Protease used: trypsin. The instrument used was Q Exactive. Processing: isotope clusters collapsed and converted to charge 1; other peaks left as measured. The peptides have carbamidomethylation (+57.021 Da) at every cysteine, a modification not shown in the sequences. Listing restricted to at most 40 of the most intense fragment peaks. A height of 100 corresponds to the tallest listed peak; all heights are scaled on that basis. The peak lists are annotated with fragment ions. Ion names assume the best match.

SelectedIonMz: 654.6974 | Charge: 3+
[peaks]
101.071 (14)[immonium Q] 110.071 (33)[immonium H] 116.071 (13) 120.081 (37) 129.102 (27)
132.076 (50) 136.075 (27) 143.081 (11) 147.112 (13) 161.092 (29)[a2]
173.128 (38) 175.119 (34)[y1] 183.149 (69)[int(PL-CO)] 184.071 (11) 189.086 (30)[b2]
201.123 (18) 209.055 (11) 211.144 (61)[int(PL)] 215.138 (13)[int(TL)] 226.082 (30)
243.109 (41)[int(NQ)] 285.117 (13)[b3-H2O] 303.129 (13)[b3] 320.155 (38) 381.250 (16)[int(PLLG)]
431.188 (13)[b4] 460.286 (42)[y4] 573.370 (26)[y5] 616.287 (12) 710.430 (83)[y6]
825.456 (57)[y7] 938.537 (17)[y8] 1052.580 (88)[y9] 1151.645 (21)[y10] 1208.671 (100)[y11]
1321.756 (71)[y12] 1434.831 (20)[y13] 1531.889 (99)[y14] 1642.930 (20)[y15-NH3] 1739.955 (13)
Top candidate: TSNQPLLGVNIDHIATLR
Posterior probability: 0.99
Modifications: none | Elemental formula: C85H144N26O27 | Precursor mass error: +0.5 ppm | Intensity explained: 75% | Backbone bonds with an ion: 14 of 17 | Neutral mass: 1961.070 Da